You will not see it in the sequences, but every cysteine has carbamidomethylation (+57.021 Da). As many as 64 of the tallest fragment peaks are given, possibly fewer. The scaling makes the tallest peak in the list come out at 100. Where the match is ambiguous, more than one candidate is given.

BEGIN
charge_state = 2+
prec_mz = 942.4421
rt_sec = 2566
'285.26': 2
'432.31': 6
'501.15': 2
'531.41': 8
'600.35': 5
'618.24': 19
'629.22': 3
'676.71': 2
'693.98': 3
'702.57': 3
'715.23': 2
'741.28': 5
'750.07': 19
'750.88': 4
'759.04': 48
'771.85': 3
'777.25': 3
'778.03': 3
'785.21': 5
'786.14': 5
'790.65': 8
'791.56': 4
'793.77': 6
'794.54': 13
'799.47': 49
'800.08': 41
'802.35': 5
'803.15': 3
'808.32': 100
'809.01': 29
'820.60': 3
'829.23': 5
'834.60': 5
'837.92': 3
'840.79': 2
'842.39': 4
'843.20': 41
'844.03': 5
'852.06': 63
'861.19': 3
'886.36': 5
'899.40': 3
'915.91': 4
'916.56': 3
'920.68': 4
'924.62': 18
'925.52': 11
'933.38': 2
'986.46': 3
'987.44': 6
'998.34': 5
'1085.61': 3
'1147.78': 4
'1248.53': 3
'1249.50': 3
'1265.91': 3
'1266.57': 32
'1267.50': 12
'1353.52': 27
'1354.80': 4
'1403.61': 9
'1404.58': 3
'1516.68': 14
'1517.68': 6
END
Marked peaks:
* 1266.57 = y_11+
* 1353.52 = y_12+ +S
* 285.26 = b_2+ +FH
* 432.31 = b_3+ +F
* 531.41 = b_4+ +V
* 618.24 = b_5+ +S
* 715.23 = b_6+ +P
* 886.36 = b_8+ +GN
* 987.44 = b_9+ +T
* 1403.61 = b_12+ +CQQ
* 1516.68 = b_13+ +I
* 759.04 = b_13++
* 808.32 = b_14++ +V
* 852.06 = b_15++ +S
* 1248.53 = y_11-H2O+
* 600.35 = b_5-H2O+
* 750.07 = b_13-H2O++
* 799.47 = b_14-H2O++
* 933.38 = prec-H2O++
* 1267.50 = y_11+ iso1
* 1404.58 = b_12+ iso1
* 1517.68 = b_13+ iso1
Best candidate: FHFVSPGNTCQQIVSY, almost certain
Modifications: only the fixed ones | Formula: C85H122N22O25S | Error: +1.3 ppm | Bond coverage: 11 of 15 | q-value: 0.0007 | Neutral mass: 1882.870 Da | Specificity: one end was not made by the enzyme | Residues whose order the peaks leave open: F1-H2, G7-N8, C10-Q12

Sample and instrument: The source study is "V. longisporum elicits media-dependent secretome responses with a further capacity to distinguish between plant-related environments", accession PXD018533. organism=Verticillium longisporum. Sample details: strain: Vl43; material: culture supernatant (exoproteome); medium: simulated xylem medium; time: 4 days in test medium after 4 days pre-culture. Peptides were produced with trypsin as the protease. Recorded with CID fragmentation (instrument: LTQ Orbitrap Velos). Expect fragment mass errors of up to 0.5 m/z.